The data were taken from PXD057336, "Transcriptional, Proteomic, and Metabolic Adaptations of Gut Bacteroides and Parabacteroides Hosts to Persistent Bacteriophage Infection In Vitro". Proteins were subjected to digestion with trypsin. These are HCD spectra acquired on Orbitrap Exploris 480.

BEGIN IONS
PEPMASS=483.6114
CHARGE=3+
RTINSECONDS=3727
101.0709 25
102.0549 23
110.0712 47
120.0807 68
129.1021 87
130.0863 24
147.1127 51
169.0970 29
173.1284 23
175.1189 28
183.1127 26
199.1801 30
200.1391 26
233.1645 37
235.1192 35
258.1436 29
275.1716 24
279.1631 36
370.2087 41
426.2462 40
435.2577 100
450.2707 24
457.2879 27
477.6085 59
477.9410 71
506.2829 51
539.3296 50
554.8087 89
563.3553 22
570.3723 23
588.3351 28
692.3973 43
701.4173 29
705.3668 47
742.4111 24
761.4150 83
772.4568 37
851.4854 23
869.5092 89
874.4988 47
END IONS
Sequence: QVIPHITDEIKR
Estimated probability: 85%
Modifications: none | Formula: C64H109N19O19 | Theoretical neutral mass: 1447.8147 Da | Precursor error: -1.6 ppm | Share of listed intensity explained: 37% | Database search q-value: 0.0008 | Termini: one end was not made by the enzyme | Residues whose order the peaks leave open: Q1-I3, T7-K11
Marked peaks: [(101.0709, "a1"), (102.0549, "imm. E"), (110.0712, "imm. H"), (175.1189, "y1"), (200.1391, "a2"), (279.1631, "b5-H2O²⁺"), (370.2087, "y9³⁺"), (477.6085, "parent-H2O³⁺"), (477.9410, "parent-NH3³⁺"), (506.2829, "y8²⁺"), (554.8087, "y9²⁺"), (761.4150, "y6"), (874.4988, "y7")]